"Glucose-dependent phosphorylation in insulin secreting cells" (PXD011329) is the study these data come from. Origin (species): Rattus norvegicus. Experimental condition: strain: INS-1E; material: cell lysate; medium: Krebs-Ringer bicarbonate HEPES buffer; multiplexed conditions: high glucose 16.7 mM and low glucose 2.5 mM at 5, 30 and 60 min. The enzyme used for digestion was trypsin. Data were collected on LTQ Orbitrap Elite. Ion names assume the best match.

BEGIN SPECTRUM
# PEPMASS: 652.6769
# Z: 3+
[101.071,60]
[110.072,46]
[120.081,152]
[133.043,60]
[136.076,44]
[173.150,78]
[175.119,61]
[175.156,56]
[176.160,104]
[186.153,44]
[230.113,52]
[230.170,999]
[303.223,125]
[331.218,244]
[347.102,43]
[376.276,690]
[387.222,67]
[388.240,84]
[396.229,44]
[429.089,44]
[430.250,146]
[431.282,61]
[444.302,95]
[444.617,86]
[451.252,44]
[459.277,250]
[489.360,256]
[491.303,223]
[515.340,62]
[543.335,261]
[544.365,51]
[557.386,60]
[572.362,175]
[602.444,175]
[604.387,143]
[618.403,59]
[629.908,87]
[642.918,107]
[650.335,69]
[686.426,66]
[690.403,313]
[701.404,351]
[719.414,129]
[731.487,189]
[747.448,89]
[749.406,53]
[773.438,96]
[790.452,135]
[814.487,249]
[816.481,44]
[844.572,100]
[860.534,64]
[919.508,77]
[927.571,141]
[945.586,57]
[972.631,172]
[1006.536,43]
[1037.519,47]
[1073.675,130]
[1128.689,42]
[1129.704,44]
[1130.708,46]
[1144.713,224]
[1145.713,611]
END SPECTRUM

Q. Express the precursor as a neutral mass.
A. The expression (m/z − 1.00728) × 3 evaluates to 1955.009 Da.

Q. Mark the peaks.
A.
376.28	y1+
491.30	y2+
604.39	y3+
719.41	y4+
790.45	y5+
1037.52	y7+
430.25	b2+
543.34	b3+
690.40	b4+
919.51	b6+
1006.54	b7+
701.40	y4-H2O+
773.44	b5-H2O+
515.34	a3+
347.10	internal C[Carbamidomethyl]AD
101.07	imm(Q)
120.08	imm(F)
133.04	imm(C(cam))
230.17	intact tag

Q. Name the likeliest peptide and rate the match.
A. [TMT6plex]-AELFTQSC[Carbamidomethyl]ADLDK[TMT6plex]
Assignment confidence: 0.99